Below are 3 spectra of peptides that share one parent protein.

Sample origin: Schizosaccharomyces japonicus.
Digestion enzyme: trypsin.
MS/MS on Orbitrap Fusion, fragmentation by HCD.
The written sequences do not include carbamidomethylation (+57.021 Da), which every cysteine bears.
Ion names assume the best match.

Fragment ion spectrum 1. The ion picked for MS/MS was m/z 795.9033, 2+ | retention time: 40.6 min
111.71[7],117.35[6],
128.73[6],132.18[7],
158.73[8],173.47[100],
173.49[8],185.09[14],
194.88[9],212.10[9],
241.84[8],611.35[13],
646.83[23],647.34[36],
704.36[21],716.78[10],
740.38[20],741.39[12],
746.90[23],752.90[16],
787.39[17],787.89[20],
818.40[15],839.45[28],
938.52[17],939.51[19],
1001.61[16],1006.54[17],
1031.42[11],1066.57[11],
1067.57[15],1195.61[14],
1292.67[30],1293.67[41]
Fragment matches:
m/z 185.09: b2
m/z 646.83: y11^2
m/z 647.34: y11^2 M+1
m/z 740.38: y6
m/z 787.39: precursor-NH3^2
m/z 787.89: precursor-NH3^2 M+1
m/z 839.45: y7
m/z 938.52: y8
m/z 1066.57: y9
m/z 1195.61: y10
m/z 1292.67: y11
m/z 1293.67: y11 M+1
Best candidate: SPNPEQVVEYSTLK
Chance of being right: 0.99
Competing matches: -

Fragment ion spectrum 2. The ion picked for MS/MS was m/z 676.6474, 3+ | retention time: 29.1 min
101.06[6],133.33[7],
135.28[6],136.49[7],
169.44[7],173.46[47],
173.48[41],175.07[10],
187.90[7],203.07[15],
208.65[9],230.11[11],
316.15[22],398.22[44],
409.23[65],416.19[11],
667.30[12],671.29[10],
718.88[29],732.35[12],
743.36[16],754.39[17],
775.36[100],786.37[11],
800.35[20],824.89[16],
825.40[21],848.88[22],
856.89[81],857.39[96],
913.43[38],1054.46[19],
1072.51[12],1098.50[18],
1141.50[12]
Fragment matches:
m/z 175.07: a2
m/z 203.07: b2
m/z 316.15: b3
m/z 409.23: y3
m/z 671.29: y5
m/z 775.36: y13^2
m/z 800.35: y6
m/z 824.89: y14-CH4SO^2
m/z 825.40: y14-CH4SO^2 M+1
m/z 856.89: y14^2
m/z 857.39: y14^2 M+1
m/z 913.43: y7
m/z 1098.50: y9
Best candidate: SDLYSINHGQLEM[Oxidation]DPHR
Chance of being right: 0.99
Competing matches: -

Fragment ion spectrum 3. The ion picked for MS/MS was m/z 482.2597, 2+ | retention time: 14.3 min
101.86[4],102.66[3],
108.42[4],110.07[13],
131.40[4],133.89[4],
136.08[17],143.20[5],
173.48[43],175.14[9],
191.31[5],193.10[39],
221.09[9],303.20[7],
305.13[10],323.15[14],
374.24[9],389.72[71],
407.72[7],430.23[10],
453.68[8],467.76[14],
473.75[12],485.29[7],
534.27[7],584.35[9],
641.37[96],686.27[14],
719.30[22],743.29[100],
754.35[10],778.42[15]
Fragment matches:
m/z 110.07: imm H
m/z 305.13: b3-H2O
m/z 323.15: b3
m/z 389.72: y7^2
m/z 473.75: precursor-NH3^2
m/z 485.29: y4
m/z 584.35: y5
m/z 641.37: y6
m/z 778.42: y7
Best candidate: NAHGVNVPR
Chance of being right: 0.99
Competing matches: -

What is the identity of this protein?
UTP--glucose-1-phosphate uridylyltransferase (fyu1, B6JXG2).

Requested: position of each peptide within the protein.
SPNPEQVVEYSTLK (85-98), NAHGVNVPR (379-387), SDLYSINHGQLEMDPHR (404-420).

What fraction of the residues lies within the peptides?
40 of the 506 residues, or 8%.